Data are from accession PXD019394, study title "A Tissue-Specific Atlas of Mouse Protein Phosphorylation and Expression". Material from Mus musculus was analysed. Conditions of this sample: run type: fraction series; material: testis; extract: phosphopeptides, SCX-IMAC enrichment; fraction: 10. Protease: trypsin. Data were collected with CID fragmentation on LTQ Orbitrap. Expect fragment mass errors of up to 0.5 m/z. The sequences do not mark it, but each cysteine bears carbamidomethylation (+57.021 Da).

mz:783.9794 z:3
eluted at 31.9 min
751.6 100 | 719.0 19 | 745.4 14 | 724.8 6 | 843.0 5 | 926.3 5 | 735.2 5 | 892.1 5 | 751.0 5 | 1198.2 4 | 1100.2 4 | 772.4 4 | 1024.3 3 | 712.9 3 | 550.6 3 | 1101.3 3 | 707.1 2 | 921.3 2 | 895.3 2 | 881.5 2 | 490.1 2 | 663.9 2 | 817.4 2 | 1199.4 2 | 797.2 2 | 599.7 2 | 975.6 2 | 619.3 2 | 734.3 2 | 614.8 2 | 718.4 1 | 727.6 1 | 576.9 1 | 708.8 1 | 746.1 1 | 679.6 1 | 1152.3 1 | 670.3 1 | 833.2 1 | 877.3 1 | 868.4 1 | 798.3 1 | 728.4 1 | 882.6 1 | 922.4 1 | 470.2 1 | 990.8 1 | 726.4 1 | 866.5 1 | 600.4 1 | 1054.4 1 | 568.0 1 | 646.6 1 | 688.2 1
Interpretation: AGGSKS(ph)PTEEKPAS(ph)EDEWER [moderate]; AGGS(ph)KSPTEEKPAS(ph)EDEWER [very low]
Measured neutral mass: 2348.916 Da
Fragment ions (top candidate): y3 = 490.1 | y9-H3PO4^2 = 550.6 | y11-H2O^2 = 719.0 | precursor-H3PO4^3 = 751.6 | b9 = 895.3 | b10 = 1024.3 | b11-H3PO4 = 1054.4 | y9 = 1198.2 | y9 iso1 = 1199.4